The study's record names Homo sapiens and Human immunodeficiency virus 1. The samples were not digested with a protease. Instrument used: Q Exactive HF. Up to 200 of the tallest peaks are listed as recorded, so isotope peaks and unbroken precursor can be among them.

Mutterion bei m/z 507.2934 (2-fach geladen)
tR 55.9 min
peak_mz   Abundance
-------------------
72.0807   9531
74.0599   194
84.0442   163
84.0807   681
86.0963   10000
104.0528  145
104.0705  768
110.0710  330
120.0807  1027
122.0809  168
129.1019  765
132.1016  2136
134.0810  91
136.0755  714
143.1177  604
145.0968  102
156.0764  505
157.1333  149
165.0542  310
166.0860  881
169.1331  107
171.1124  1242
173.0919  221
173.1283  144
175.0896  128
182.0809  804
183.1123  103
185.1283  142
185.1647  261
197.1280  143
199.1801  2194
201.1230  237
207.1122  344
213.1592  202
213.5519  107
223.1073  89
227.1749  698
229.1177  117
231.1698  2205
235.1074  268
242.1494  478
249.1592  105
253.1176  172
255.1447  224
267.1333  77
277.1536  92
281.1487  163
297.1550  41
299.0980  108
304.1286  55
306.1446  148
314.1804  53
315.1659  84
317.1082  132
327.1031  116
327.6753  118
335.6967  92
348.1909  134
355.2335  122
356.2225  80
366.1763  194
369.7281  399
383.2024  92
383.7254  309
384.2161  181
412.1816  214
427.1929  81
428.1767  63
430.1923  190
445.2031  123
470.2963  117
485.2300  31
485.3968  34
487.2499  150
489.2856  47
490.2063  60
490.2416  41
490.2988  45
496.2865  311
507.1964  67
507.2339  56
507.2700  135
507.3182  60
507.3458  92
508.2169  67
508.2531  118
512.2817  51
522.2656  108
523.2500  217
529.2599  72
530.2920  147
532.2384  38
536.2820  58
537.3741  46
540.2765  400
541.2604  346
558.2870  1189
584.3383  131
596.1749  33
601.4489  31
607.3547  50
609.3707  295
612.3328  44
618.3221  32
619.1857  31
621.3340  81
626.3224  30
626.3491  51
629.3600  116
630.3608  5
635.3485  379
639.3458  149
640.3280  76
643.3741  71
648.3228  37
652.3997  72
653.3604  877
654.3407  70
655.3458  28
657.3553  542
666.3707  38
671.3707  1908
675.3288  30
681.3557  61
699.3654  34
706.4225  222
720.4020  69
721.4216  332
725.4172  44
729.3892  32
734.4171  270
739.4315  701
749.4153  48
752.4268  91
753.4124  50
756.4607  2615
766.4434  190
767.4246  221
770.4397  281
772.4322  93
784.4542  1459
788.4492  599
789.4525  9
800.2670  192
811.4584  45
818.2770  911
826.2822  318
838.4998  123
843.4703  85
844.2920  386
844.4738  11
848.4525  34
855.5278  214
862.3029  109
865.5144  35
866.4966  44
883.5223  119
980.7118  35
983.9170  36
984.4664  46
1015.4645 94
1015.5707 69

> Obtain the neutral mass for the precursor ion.
By the relation M = (m/z − 1.00728) × 2, M is 1012.572 Da.

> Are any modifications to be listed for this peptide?
Modifications to report: none.

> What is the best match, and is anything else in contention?
VAAYLIQVH
Confidence in the match: confident

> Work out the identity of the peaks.
mz,ion
156.0764,y(1)
255.1447,y(2)
383.2024,y(3)
496.2865,y(4)
609.3707,y(5)
772.4322,y(6)
843.4703,y(7)
171.1124,b(2)
242.1494,b(3)
366.1763,y(3)-NH3
143.1177,a(2)
199.1801,LI-CO internal
207.1122,AY-CO internal
227.1749,LI internal
235.1074,AY internal
249.1592,YL-CO internal
277.1536,YL internal
306.1446,AAY internal
348.1909,AYL internal
355.2335,LIQ internal
72.0807,imm. V
84.0442,imm. Q-NH3
86.0963,imm. L/I
110.0710,imm. H
136.0755,imm. Y
844.4738,y(7) isotope